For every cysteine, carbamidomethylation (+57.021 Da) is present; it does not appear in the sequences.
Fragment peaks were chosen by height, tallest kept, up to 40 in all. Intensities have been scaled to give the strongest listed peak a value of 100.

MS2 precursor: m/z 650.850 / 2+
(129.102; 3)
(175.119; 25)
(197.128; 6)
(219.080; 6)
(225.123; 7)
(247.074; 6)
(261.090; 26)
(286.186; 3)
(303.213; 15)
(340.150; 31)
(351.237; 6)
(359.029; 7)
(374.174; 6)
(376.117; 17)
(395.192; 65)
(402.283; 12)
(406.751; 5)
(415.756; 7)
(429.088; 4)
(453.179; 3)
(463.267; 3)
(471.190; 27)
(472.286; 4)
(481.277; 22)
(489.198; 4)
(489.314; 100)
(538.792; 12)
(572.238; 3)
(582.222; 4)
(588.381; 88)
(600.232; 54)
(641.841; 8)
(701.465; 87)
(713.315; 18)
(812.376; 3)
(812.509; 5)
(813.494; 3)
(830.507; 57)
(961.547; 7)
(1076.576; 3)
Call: (-17.03)-QLDMELVSVKR - 99%
Chemical formula: C56H97N15O18S; Calculated mass: 1299.6857 Da; Explained intensity: 88%; Backbone bonds with an ion: 9 of 10; Taxon: Homo sapiens; Observed mass: 1299.685 Da
Matched peaks: 175.119 y1; 197.128 a2; 219.080 internal DM-CO; 225.123 b2; 247.074 internal DM; 261.090 internal ME; 286.186 y2-NH3; 303.213 y2; 340.150 b3; 351.237 y6^2; 374.174 internal MEL; 376.117 internal DME; 402.283 y3; 406.751 y7-H2O^2; 415.756 y7^2; 453.179 b4-H2O; 471.190 b4; 472.286 y4-NH3; 481.277 y8^2; 489.198 internal LDME; 489.314 y4; 538.792 y9^2; 572.238 a5; 582.222 b5-H2O; 588.381 y5; 600.232 b5; 641.841 precursor-H2O^2; 701.465 y6; 713.315 b6; 830.507 y7; 961.547 y8; 1076.576 y9

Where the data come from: Source species: Homo sapiens. Enzymatic digestion was performed using trypsin. Fragmentation: HCD.